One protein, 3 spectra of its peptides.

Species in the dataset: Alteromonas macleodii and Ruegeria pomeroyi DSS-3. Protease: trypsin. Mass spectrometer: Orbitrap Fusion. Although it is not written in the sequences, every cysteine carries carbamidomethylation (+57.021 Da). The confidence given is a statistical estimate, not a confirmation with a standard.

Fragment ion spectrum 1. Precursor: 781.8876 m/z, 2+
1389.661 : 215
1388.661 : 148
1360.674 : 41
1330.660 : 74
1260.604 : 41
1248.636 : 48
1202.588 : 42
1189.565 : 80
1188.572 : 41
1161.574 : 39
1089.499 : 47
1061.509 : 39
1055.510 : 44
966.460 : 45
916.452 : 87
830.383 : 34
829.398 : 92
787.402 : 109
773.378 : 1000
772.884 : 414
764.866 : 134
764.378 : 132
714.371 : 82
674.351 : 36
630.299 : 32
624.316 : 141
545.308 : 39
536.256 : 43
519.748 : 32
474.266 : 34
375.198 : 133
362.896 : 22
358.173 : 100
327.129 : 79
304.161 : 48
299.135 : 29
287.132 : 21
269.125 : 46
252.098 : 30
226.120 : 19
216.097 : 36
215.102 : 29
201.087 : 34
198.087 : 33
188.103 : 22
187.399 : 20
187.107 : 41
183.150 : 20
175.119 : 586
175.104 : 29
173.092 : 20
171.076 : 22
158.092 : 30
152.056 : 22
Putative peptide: QSGAFRENQAVAER - 99%
Fragment assignments:
* 158.092 = y1-NH3
* 173.092 = internal-AE-CO
* 175.119 = y1
* 188.103 = a2
* 198.087 = b2-H2O
* 201.087 = internal-AE
* 216.097 = b2
* 287.132 = y2-NH3
* 304.161 = y2
* 327.129 = b4-NH3
* 358.173 = y3-NH3
* 375.198 = y3
* 474.266 = y4
* 536.256 = b10-H2O²⁺
* 545.308 = y5
* 772.884 = precursor-H2O²⁺
* 773.378 = precursor-NH3²⁺
* 787.402 = y7
* 916.452 = y8
* 1055.510 = y9-NH3
* 1061.509 = a10
* 1089.499 = b10
* 1188.572 = b11
* 1202.588 = y10-NH3
* 1330.660 = y12-NH3
* 1388.661 = b13
* 1389.661 = b13 isotope

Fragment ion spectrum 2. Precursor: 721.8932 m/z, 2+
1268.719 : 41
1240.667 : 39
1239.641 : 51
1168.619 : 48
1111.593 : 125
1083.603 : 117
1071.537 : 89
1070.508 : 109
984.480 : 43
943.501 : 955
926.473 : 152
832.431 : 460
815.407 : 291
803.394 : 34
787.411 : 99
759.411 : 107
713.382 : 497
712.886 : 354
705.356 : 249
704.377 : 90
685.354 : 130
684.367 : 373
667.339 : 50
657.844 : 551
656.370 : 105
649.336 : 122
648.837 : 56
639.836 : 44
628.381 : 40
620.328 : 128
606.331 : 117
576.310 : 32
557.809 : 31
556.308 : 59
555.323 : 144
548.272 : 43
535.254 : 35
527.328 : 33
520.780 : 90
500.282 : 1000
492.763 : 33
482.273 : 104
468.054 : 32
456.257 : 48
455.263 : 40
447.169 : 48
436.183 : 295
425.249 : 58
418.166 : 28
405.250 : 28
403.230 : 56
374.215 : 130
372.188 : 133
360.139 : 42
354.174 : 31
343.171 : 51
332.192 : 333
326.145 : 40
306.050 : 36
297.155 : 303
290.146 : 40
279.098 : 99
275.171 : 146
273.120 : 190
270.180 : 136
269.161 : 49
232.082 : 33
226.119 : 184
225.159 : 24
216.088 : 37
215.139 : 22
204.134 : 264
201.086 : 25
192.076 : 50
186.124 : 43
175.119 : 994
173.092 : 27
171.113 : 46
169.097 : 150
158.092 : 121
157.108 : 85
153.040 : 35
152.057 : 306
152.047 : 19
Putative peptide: RGELVEMKPAGAGK - 99%
Fragment assignments:
* 169.097 = internal-PA
* 186.124 = y2-H2O
* 204.134 = y2
* 226.119 = internal-PAG
* 275.171 = y3
* 297.155 = internal-PAGA
* 326.145 = b3-NH3
* 332.192 = y4
* 343.171 = b3
* 354.174 = internal-PAGAG
* 403.230 = y5
* 456.257 = b4
* 500.282 = y6
* 520.780 = b9²⁺
* 527.328 = a5
* 555.323 = b5
* 606.331 = y12-H2O²⁺
* 620.328 = b12²⁺
* 628.381 = y7
* 639.836 = b13-H2O²⁺
* 648.837 = b13²⁺
* 656.370 = a6
* 667.339 = b6-NH3
* 684.367 = b6
* 712.886 = precursor-H2O²⁺
* 713.382 = precursor-NH3²⁺
* 759.411 = y8
* 787.411 = a7
* 815.407 = b7
* 926.473 = b8-NH3
* 943.501 = b8
* 1083.603 = a10
* 1111.593 = b10
* 1168.619 = b11
* 1239.641 = b12

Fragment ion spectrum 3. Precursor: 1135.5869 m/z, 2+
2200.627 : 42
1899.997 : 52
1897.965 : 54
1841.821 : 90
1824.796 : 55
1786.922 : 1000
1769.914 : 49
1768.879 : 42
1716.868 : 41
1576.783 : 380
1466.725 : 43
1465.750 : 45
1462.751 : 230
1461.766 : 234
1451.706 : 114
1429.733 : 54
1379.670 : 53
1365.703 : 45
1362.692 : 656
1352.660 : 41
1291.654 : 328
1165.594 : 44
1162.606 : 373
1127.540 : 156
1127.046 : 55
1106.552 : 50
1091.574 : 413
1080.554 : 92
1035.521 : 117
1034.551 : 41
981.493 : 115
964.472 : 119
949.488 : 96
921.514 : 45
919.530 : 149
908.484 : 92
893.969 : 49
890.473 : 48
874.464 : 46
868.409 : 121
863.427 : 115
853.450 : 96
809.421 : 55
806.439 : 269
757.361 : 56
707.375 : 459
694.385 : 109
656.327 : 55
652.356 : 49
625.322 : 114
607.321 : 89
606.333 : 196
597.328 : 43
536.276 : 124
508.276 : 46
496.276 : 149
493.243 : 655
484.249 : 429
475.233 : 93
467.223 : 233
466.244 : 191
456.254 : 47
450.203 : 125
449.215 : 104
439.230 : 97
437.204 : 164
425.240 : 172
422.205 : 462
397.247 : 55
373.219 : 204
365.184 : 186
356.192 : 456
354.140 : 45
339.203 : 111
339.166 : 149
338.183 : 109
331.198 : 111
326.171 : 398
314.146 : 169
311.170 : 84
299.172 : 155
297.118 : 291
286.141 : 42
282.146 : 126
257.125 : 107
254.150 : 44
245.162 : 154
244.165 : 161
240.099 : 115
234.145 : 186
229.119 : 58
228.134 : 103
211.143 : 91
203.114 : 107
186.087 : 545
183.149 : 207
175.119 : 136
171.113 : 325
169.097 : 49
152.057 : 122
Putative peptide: GLGQQPIDVAEAGDIVTIAGMSK - 99%
Fragment assignments:
* 171.113 = b2
* 183.149 = internal-PI-CO
* 186.087 = internal-GQ
* 211.143 = internal-PI
* 228.134 = b3
* 229.119 = internal-ID
* 234.145 = y2
* 257.125 = internal-QQ
* 286.141 = internal-DVA
* 299.172 = internal-LGQ
* 314.146 = internal-GQQ
* 326.171 = internal-PID
* 338.183 = b4-H2O
* 339.166 = b4-NH3
* 339.203 = internal-QPI
* 356.192 = b4
* 365.184 = y3
* 422.205 = y4
* 425.240 = internal-PIDV
* 456.254 = a5
* 466.244 = b5-H2O
* 467.223 = b5-NH3
* 475.233 = y5-H2O
* 484.249 = b5
* 493.243 = y5
* 496.276 = internal-PIDVA
* 606.333 = y6
* 625.322 = internal-PIDVAE
* 694.385 = b7
* 707.375 = y7
* 806.439 = y8
* 809.421 = b8
* 890.473 = b9-H2O
* 893.969 = y18²⁺
* 908.484 = b9
* 919.530 = y9
* 949.488 = y19-NH3²⁺
* 1034.551 = y10
* 1091.574 = y11
* 1162.606 = y12
* 1291.654 = y13
* 1362.692 = y14
* 1461.766 = y15
* 1576.783 = y16
* 1769.914 = y18-NH3
* 1786.922 = y18
* 1897.965 = y19-NH3

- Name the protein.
  Large ribosomal subunit assembly factor BipA (typA, Q5LRU3, Ruegeria pomeroyi).

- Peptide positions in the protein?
  QSGAFRENQAVAER (26-39), GLGQQPIDVAEAGDIVTIAGMSK (260-282), RGELVEMKPAGAGK (425-438).

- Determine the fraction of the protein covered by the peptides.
  Coverage 8% (51/606 residues).